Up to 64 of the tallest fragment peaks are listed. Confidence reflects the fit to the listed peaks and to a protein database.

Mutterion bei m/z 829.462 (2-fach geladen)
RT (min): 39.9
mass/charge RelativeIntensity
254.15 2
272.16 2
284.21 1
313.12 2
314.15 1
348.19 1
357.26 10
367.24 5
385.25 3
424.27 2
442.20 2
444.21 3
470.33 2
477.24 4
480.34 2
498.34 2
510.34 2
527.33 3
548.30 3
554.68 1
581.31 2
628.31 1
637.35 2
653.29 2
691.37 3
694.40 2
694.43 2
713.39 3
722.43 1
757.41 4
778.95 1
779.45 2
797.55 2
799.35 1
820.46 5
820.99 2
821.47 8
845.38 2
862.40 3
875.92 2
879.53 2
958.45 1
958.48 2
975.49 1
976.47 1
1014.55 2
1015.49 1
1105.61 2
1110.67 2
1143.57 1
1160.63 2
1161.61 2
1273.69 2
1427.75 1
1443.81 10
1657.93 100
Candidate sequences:
- TIGIIGKIDQAAENSK: near certain
Mods: none
Molecular formula: C71H124N20O25
Calculated mass: 1656.9046 Da
Explained intensity: 66%
Backbone bonds with an ion: 10 of 15
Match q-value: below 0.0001
Identified fragments: 254.15 is b3-H2O, 272.16 is b3, 348.19 is y3, 367.24 is b4-H2O, 385.25 is b4, 477.24 is y4, 498.34 is b5, 637.35 is y12++, 713.39 is y14-H2O++, 778.95 is y15++, 779.45 is y15++ isotope, 820.46 is p-H2O++, 845.38 is y8-NH3, 862.40 is y8, 958.45 is y9-NH3, 975.49 is y9, 1110.67 is b11, 1143.57 is y11-NH3, 1273.69 is y12, 1443.81 is y14, 1657.93 is p

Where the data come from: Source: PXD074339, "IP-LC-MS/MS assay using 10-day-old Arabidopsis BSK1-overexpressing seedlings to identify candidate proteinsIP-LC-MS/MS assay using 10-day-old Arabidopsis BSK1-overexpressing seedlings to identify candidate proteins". Species sampled: Arabidopsis thaliana. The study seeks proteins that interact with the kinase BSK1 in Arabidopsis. Sample conditions: material: seedlings; time: 10 days; extract: anti-GFP immunoprecipitation. Peptides were generated by digestion with trypsin. Instrument: timsTOF Pro (fragmentation by CID).